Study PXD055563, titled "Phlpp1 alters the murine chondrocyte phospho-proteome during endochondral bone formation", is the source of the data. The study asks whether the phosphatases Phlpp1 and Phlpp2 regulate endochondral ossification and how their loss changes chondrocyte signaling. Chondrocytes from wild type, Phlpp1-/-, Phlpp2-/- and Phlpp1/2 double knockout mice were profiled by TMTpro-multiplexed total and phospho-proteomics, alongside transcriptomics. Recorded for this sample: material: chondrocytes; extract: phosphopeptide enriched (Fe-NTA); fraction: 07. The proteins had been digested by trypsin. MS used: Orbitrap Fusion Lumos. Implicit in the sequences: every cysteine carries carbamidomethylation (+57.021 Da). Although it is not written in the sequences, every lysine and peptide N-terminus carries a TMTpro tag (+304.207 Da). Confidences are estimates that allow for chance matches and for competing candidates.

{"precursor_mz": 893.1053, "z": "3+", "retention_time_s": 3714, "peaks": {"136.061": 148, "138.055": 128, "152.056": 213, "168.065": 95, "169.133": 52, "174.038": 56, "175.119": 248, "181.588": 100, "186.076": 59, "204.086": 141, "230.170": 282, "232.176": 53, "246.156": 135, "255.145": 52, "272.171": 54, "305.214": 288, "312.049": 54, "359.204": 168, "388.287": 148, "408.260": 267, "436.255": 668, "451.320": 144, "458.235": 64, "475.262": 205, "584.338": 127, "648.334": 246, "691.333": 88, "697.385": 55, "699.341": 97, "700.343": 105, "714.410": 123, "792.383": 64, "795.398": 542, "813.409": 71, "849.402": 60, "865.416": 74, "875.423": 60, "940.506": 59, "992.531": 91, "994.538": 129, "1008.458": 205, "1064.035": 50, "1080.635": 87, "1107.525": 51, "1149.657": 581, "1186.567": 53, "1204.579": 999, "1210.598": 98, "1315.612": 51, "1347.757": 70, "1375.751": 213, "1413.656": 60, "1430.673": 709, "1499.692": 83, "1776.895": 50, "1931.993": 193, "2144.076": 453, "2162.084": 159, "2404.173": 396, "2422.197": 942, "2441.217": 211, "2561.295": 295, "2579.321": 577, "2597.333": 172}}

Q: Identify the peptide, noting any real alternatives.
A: MPDKS[Phospho]PEPVDTTSETQAR (0.99)

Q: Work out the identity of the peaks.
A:
175.119,y1
246.156,y2
305.214,whole tag
408.260,a1
436.255,b1
458.235,y4-NH3
475.262,y4
648.334,b3
691.333,y6
792.383,y7
875.423,y8-H2O
1008.458,y9
1080.635,b4
1107.525,y10
1149.657,b5-H3PO4
1186.567,y11-H2O
1204.579,y11
1315.612,y12-H2O
1375.751,b7-H3PO4
1413.656,y13-NH3
1430.673,y13
1499.692,y14-H3PO4
1931.993,y15-H3PO4
2144.076,y17-H3PO4

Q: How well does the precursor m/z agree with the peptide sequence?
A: Using the theoretical m/z of 893.1060, one obtains an error of -0.8 ppm.

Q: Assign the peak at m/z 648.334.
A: The ion at m/z 648.334 is b3, corresponding to the first 3 residues (MPD), charge 1+.

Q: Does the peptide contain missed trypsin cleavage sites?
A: 1 found, after K4.

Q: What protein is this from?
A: Proliferation marker protein Ki-67 (Mki67, E9PVX6), residues 2541 to 2558.